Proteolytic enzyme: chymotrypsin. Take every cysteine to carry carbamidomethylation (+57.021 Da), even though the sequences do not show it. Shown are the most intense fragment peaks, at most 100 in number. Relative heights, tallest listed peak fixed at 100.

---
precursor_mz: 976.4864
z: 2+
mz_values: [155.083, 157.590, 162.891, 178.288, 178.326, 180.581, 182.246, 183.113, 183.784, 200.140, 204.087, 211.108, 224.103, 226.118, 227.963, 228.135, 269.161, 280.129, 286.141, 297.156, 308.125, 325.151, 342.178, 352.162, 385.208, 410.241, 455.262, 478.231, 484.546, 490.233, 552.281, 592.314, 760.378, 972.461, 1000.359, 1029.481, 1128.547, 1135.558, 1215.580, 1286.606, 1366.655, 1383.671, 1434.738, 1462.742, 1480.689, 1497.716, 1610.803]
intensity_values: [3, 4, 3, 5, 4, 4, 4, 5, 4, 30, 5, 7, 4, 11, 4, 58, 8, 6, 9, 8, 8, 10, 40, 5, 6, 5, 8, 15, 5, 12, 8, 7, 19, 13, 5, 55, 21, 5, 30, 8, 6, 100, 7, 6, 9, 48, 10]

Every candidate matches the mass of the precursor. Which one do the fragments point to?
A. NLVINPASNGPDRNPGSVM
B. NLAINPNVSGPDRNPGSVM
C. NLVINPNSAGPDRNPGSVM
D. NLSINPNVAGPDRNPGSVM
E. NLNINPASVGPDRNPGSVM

Select E (NLNINPASVGPDRNPGSVM). The counts of b and y ions that match are 6 for A, 7 for B, 6 for C, 6 for D and 13 for E.

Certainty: 99%
Ion assignments:
mz,ion
155.083,int(GP)
200.140,a2
211.108,b2-NH3
228.135,b2
325.151,b3-NH3
342.178,b3
455.262,b4
490.233,y5
552.281,b5-NH3
760.378,y7
972.461,y9
1029.481,y10
1128.547,y11
1215.580,y12
1366.655,y14-NH3
1383.671,y14
1434.738,a14
1462.742,b14
1480.689,y15-NH3
1497.716,y15
1610.803,y16